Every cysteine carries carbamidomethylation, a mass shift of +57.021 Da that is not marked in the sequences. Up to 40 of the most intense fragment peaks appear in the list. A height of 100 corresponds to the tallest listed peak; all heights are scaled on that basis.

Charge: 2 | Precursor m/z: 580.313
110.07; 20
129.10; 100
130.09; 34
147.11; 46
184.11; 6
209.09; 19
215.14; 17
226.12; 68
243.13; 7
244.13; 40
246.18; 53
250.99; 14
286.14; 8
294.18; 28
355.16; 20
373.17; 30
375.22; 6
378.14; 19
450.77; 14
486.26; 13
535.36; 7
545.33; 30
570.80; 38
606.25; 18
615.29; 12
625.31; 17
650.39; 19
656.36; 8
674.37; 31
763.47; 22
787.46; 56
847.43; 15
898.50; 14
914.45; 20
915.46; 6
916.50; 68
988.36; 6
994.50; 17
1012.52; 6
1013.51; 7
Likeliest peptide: DKELEGLQ[Deamidated]VK
Posterior probability: 0.99
Modifications: deamidation on Q8
Formula: C50H86N12O19
Monoisotopic mass: 1158.6132 Da
Explained intensity: 69%
Bonds covered: 7 of 9
Protein match: Alpha-taxilin (TXLNA, P40222)
Residues: 454-463
Protein's organism: Homo sapiens
Order not fixed by the main ion series: D1-K2, G6-L7
Assigned peaks: {"147.11": "y1", "246.18": "y2", "375.22": "y3", "545.33": "y5", "674.37": "y6", "787.46": "y7", "916.50": "y8", "244.13": "b2", "373.17": "b3", "486.26": "b4", "615.29": "b5", "914.45": "b8", "1013.51": "b9", "129.10": "y1-18", "130.09": "y1-17", "656.36": "y6-18", "898.50": "y8-18", "226.12": "b2-18", "355.16": "b3-18", "215.14": "int EL-28", "243.13": "int EL"}

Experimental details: The material is from Homo sapiens. Proteins were subjected to digestion with trypsin. Ions fragmented via HCD.